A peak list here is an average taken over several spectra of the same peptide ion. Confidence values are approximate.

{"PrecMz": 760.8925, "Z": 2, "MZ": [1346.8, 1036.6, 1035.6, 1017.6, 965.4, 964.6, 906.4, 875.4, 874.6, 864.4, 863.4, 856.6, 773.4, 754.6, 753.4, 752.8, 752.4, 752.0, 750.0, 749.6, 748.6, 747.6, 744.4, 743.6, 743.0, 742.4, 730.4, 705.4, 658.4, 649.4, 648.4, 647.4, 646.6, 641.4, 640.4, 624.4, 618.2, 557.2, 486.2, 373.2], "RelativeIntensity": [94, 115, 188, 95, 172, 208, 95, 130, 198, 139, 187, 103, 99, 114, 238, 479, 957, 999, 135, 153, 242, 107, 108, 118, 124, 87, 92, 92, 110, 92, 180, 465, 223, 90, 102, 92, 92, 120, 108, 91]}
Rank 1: GMLALATDTPDFLR
Estimated probability: 99%
Modifications: none; Monoisotopic mass: 1519.7705 Da; Explained intensity: 53%; Cleavages seen: 7 of 13; Order taken from the database: G1-A4, P10-L13
What each peak is: b4 at 373.2; b5 at 486.2; b6 at 557.2; b7-H2O at 640.4; y5 at 647.4; y5+i at 648.4; b7 at 658.4; y6-H2O at 730.4; y6 at 748.6; y6+i at 749.6; precursor-H2O²⁺ at 752.0; b8 at 773.4; b9-H2O at 856.6; y7 at 863.4; b9 at 874.6; b9+i at 875.4; y8 at 964.6; y9-H2O at 1017.6; y9 at 1035.6; y9+i at 1036.6; b13 at 1346.8

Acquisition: The sample is from Danio rerio. Which fragmentation method? CID. Low-resolution MS/MS; allow 0.5 m/z on fragment masses.